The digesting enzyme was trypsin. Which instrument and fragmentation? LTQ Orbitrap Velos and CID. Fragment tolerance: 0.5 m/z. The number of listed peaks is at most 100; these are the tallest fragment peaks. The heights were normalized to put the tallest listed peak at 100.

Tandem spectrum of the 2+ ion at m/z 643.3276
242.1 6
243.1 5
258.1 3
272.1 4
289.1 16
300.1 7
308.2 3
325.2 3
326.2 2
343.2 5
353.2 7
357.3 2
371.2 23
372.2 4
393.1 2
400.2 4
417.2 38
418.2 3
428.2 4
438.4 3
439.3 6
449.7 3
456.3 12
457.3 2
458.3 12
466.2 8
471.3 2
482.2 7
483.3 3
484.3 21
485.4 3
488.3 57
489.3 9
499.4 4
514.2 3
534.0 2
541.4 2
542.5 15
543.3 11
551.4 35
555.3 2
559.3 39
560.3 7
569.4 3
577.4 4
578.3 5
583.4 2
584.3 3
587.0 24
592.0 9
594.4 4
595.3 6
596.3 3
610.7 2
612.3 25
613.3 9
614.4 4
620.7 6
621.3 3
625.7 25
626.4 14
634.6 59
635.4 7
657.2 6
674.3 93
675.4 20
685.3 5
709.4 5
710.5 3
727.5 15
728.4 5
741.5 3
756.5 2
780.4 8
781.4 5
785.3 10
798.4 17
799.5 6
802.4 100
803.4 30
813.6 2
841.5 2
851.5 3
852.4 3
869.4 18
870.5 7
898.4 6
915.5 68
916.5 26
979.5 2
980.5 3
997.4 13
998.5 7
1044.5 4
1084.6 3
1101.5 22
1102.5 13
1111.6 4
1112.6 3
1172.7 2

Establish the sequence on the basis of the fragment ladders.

The precursor's neutral mass is 1284.641 Da, given m/z 643.3276 and charge 2+.

y series, read from the C-terminus, starting from water plus a proton (19.018):
y ion 289.1: +270.1 = tentatively N + R, order unknown
y ion 417.2: +128.1 = K/Q
y ion 488.3: +71.1 = A
y ion 559.3: +71.0 = A
y ion 674.3: +115.0 = D
y ion 802.4: +128.1 = K/Q
y ion 915.5: +113.1 = L/I
y ion 1044.5: +129.0 = E
y ion 1101.5: +57.0 = G
What is left from the last y ion to MH+: 184.1 = tentatively A + L/I, or P + S, order unknown

b series read N-terminus first; origin at a proton (1.007):
b ion 242.1: +241.1 = tentatively K/Q + L/I, order unknown
b ion 371.2: +129.1 = E
b ion 484.3: +113.1 = L/I
b ion 612.3: +128.0 = K/Q
b ion 727.5: +115.2 = D
b ion 798.4: +70.9 = A
b ion 869.4: +71.0 = A
b ion 997.4: +128.0 = K/Q
(MH+ - H2O) less the final b ion: 270.2 = tentatively N + R, order unknown

What the steps support is [184.1 Da]GEL(K/Q)DAA(K/Q)[270.1 Da]; they leave the rest open. Any L could be I.

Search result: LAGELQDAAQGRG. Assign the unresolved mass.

LA weighs 184.121, for the gap of 184.1.
GRG weighs 270.144, for the gap of 270.1.
Total: 1284.642 Da calculated, 1284.641 Da from the precursor.

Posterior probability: 0.99
Peak labels:
- y(3), 289.1
- y(4), 417.2
- y(5), 488.3
- y(6), 559.3
- y(7), 674.3
- y(8), 802.4
- y(9), 915.5
- y(9)(2+), 458.3
- y(10), 1044.5
- y(11), 1101.5
- y(11)(2+), 551.4
- y(12)(2+), 587.0
- b(3), 242.1
- b(4), 371.2
- b(5), 484.3
- b(6), 612.3
- b(7), 727.5
- b(8), 798.4
- b(9), 869.4
- b(10), 997.4
- y(4)-NH3, 400.2
- y(5)-NH3, 471.3
- y(8)-NH3, 785.3
- y(11)-H2O(2+), 542.5
- b(4)-H2O, 353.2
- b(5)-H2O, 466.2
- b(6)-H2O, 594.4
- b(6)-NH3, 595.3
- b(7)-H2O, 709.4
- b(8)-H2O, 780.4
- b(9)-H2O, 851.5
- b(10)-H2O, 979.5
- b(10)-NH3, 980.5
- a(4), 343.2
- a(5), 456.3
- a(6), 584.3
- p-H2O(2+), 634.6
- b(4)+i, 372.2
- y(4)+i, 418.2
- b(5)+i, 485.4
- y(5)+i, 489.3
- y(6)+i, 560.3
- b(6)+i, 613.3
- y(7)+i, 675.4
- b(7)+i, 728.4
- b(8)+i, 799.5
- y(8)+i, 803.4
- b(9)+i, 870.5
- y(9)+i, 916.5
- b(10)+i, 998.5
- y(11)+i, 1102.5